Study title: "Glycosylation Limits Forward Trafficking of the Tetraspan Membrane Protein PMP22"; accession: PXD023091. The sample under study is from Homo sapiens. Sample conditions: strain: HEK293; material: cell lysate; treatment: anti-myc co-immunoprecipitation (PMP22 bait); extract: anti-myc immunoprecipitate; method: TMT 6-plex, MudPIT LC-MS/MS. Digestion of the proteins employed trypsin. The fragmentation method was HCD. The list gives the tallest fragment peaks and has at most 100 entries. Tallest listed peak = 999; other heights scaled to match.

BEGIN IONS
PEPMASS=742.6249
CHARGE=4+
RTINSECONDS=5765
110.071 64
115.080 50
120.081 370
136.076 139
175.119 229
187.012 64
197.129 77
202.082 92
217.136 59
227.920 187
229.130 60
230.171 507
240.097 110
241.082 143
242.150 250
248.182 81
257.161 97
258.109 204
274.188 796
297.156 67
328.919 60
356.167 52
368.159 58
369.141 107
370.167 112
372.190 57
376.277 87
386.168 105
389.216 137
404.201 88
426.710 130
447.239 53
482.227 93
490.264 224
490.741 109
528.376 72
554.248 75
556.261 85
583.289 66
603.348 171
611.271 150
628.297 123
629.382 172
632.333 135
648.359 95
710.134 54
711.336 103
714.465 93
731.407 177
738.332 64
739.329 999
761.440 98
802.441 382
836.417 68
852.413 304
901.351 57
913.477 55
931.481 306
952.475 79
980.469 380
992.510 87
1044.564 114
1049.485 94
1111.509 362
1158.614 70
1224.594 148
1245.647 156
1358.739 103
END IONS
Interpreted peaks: no ion series assigned
Proposed peptide: no peptide assigned
Measured neutral mass: 2966.470 Da